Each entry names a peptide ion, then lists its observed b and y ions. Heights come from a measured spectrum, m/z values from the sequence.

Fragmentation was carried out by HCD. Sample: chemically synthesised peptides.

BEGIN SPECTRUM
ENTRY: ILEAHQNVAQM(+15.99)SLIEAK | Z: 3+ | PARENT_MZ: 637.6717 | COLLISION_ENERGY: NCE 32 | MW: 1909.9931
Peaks
- 147.113|41 [y1]
- 218.150|68 [y2]
- 227.175|73 [b2]
- 347.193|48 [y3]
- 356.218|11 [b3]
- 403.711|43 [b7++]
- 404.218|17 [y7++]
- 427.255|6 [b4]
- 453.246|25 [b8++]
- 460.277|51 [y4]
- 468.247|7 [y8++]
- 488.764|6 [b9++]
- 552.793|8 [b10++]
- 564.314|11 [b5]
- 573.361|20 [y5]
- 626.311|8 [b11++]
- 660.393|82 [y6]
- 669.827|3 [b12++]
- 692.373|21 [b6]
- 742.880|19 [y13++]
- 778.398|22 [y14++]
- 806.416|99 [b7]
- 807.428|100 [y7]
- 842.920|34 [y15++]
- 847.433|4 [b15++]
- 882.951|4 [b16++]
- 899.462|25 [y16++]
- 905.484|60 [b8]
- 935.487|39 [y8]
- 976.521|49 [b9]
- 1006.524|45 [y9]
- 1104.580|12 [b10]
- 1105.592|10 [y10]
- 1219.635|12 [y11]
- 1338.647|4 [b12]
- 1347.694|7 [y12]
END SPECTRUM

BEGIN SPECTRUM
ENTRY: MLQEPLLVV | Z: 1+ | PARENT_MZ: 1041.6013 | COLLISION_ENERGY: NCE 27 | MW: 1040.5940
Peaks
- 245.132|3 [b2]
- 330.239|3 [y3]
- 373.190|19 [b3]
- 502.233|40 [b4]
- 540.376|100 [y5]
- 599.286|11 [b5]
- 669.418|11 [y6]
- 712.370|37 [b6]
- 797.477|19 [y7]
- 825.454|94 [b7]
- 924.522|91 [b8]
END SPECTRUM

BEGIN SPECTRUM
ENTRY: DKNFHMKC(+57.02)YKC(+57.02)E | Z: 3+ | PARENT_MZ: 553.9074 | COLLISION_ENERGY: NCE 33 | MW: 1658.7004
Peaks
- 148.060|100 [y1]
- 244.129|24 [b2]
- 308.091|81 [y2]
- 321.653|12 [b5++]
- 358.172|10 [b3]
- 387.174|4 [b6++]
- 436.186|26 [y3]
- 444.191|11 [y6++]
- 451.221|12 [b7++]
- 505.241|18 [b4]
- 509.711|18 [y7++]
- 578.241|44 [y8++]
- 599.249|18 [y4]
- 612.768|10 [b9++]
- 642.299|24 [b5]
- 651.775|29 [y9++]
- 676.816|13 [b10++]
- 708.797|74 [y10++]
- 759.280|30 [y5]
- 773.340|17 [b6]
- 887.375|22 [y6]
- 1018.415|19 [y7]
END SPECTRUM

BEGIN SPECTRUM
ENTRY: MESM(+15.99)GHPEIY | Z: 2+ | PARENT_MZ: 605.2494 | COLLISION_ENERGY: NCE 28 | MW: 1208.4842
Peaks
- 182.081|82 [y1]
- 261.090|100 [b2]
- 295.165|30 [y2]
- 348.122|12 [b3]
- 424.208|4 [y3]
- 458.170|40 [b8++]
- 475.208|5 [y8++]
- 495.158|2 [b4]
- 514.712|23 [b9++]
- 521.261|42 [y4]
- 539.729|3 [y9++]
- 552.179|2 [b5]
- 658.320|4 [y5]
- 689.238|30 [b6]
- 715.341|16 [y6]
- 862.376|12 [y7]
- 915.333|37 [b8]
- 949.408|97 [y8]
- 1028.418|22 [b9]
- 1078.451|32 [y9]
END SPECTRUM

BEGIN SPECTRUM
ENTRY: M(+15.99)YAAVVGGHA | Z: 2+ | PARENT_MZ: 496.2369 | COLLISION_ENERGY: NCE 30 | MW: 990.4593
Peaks
- 227.114|40 [y2]
- 311.106|87 [b2]
- 341.157|61 [y4]
- 382.143|71 [b3]
- 440.225|65 [y5]
- 453.180|13 [b4]
- 539.294|57 [y6]
- 610.331|92 [y7]
- 681.368|100 [y8]
- 844.431|20 [y9]
END SPECTRUM

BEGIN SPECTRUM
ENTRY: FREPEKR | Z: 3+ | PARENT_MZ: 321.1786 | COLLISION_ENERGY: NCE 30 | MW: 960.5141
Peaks
- 175.119|76 [y1]
- 217.113|15 [b3++]
- 265.158|52 [y4++]
- 303.214|100 [y2]
- 304.177|67 [b2]
- 407.730|36 [y6++]
- 432.257|58 [y3]
- 433.219|91 [b3]
- 529.309|16 [y4]
END SPECTRUM

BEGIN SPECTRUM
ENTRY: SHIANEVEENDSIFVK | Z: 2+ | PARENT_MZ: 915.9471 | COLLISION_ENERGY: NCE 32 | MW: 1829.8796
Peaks
- 147.113|9 [y1]
- 225.098|100 [b2]
- 246.181|9 [y2]
- 338.182|54 [b3]
- 393.250|17 [y3]
- 409.219|14 [b4]
- 506.334|4 [y4]
- 523.262|5 [b5]
- 593.366|8 [y5]
- 619.768|2 [b11++]
- 652.305|11 [b6]
- 663.284|4 [b12++]
- 708.393|4 [y6]
- 751.373|8 [b7]
- 822.436|9 [y7]
- 872.431|2 [y15++]
- 880.416|7 [b8]
- 951.478|5 [y8]
- 1009.458|4 [b9]
- 1080.521|11 [y9]
- 1179.589|11 [y10]
- 1238.528|3 [b11]
- 1325.560|6 [b12]
- 1422.675|11 [y12]
- 1438.645|4 [b13]
- 1493.712|24 [y13]
- 1585.713|3 [b14]
- 1606.796|9 [y14]
END SPECTRUM

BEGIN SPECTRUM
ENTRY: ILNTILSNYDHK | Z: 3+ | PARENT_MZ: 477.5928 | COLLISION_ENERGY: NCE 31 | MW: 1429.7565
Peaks
- 147.113|11 [y1]
- 227.175|34 [b2]
- 281.635|2 [y4++]
- 284.172|58 [y2]
- 338.656|2 [y5++]
- 341.218|7 [b3]
- 382.172|6 [y6++]
- 399.199|16 [y3]
- 438.714|11 [y7++]
- 442.266|27 [b4]
- 495.256|8 [y8++]
- 545.780|9 [y9++]
- 555.350|6 [b5]
- 562.262|18 [y4]
- 602.801|12 [y10++]
- 659.344|5 [y11++]
- 676.305|35 [y5]
- 763.337|97 [y6]
- 876.421|100 [y7]
- 989.505|28 [y8]
- 1090.553|11 [y9]
- 1204.596|1 [y10]
END SPECTRUM

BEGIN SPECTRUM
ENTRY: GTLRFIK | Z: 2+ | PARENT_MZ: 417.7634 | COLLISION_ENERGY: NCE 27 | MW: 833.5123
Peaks
- 147.113|100 [y1]
- 159.076|21 [b2]
- 214.634|3 [b4++]
- 260.197|11 [y2]
- 288.169|7 [b5++]
- 338.729|15 [y5++]
- 344.711|3 [b6++]
- 389.253|30 [y6++]
- 407.265|7 [y3]
- 428.262|31 [b4]
- 563.366|15 [y4]
- 575.330|60 [b5]
- 676.450|33 [y5]
- 688.414|99 [b6]
END SPECTRUM

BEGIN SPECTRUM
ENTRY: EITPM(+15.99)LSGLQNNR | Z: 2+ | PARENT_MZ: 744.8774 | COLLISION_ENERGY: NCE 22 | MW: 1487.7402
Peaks
- 243.134|3 [b2]
- 344.182|5 [b3]
- 403.205|3 [y3]
- 531.263|3 [y4]
- 573.290|100 [y10++]
- 623.814|31 [y11++]
- 701.354|8 [b6]
- 788.401|8 [y7]
- 901.485|2 [y8]
- 1145.573|9 [y10]
- 1246.621|1 [y11]
END SPECTRUM

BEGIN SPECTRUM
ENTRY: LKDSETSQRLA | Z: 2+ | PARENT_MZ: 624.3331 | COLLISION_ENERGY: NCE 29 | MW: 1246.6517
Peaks
- 203.139|1 [y2]
- 242.186|28 [b2]
- 357.213|15 [b3]
- 359.240|4 [y3]
- 444.245|1 [b4]
- 487.299|4 [y4]
- 523.267|13 [b9++]
- 567.791|54 [y10++]
- 573.288|7 [b5]
- 574.331|11 [y5]
- 579.809|17 [b10++]
- 674.336|3 [b6]
- 675.378|24 [y6]
- 761.368|1 [b7]
- 804.421|11 [y7]
- 889.426|2 [b8]
- 891.453|30 [y8]
- 1006.480|100 [y9]
- 1134.575|2 [y10]
END SPECTRUM

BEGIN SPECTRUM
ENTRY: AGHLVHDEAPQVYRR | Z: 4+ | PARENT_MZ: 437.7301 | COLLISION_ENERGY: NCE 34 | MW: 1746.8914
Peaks
- 129.066|12 [b2]
- 175.119|47 [y1]
- 241.142|1 [y5+++]
- 247.645|2 [y3++]
- 266.125|42 [b3]
- 273.493|6 [y6+++]
- 297.180|3 [y4++]
- 308.172|54 [b6++]
- 331.220|2 [y2]
- 361.209|5 [y5++]
- 365.685|21 [b7++]
- 379.209|20 [b4]
- 409.735|89 [y6++]
- 418.879|2 [b12+++]
- 424.214|100 [y10+++]
- 430.206|19 [b8++]
- 445.254|74 [y7++]
- 457.237|13 [y11+++]
- 465.725|10 [b9++]
- 478.277|12 [b5]
- 494.283|5 [y3]
- 494.932|13 [y12+++]
- 509.775|75 [y8++]
- 514.251|2 [b10++]
- 540.618|11 [y13+++]
- 559.625|7 [y14+++]
- 567.289|84 [y9++]
- 593.352|3 [y4]
- 627.815|3 [b12++]
- 635.818|34 [y10++]
- 685.352|25 [y11++]
- 721.410|2 [y5]
- 741.894|15 [y12++]
- 818.463|4 [y6]
- 859.406|2 [b8]
- 889.500|1 [y7]
- 930.443|1 [b9]
- 1133.570|1 [y9]
END SPECTRUM